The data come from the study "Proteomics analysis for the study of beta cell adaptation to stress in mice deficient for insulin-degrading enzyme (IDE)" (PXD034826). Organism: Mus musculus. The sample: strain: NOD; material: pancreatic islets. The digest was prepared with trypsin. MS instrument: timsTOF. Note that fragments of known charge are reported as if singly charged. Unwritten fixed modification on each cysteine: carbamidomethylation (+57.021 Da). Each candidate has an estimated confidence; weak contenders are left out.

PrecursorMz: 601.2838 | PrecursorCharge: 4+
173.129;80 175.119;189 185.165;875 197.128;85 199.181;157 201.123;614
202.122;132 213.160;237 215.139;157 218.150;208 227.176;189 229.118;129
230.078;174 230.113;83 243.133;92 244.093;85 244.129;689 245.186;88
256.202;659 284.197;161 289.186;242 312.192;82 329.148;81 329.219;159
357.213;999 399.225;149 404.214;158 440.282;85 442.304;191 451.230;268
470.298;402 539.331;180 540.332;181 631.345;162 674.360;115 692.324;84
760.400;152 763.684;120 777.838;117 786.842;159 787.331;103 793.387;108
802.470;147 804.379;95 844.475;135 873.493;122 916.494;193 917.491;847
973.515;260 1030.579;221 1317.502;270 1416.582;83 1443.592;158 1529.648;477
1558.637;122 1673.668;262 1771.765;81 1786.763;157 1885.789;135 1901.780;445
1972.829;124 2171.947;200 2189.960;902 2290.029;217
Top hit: LVDDQQLHLNAEDIENLDAAK and a calcium ion in place of two protons (+37.947 Da), position not fixed by the fragments
Estimated confidence: toss-up, 40%
Neutral mass: 2401.106 Da
Identified fragments: 218.150 = y2 +AK | 289.186 = y3 +A | 404.214 = y4 +D | 631.345 = y6 +NL | 2189.960 = y19 | 763.684 = y20^3+ +V | 213.160 = b2 +LV | 1529.648 = b13 | 1771.765 = b15 +IE | 201.123 = y2-NH3 | 2171.947 = y19-H2O | 185.165 = a2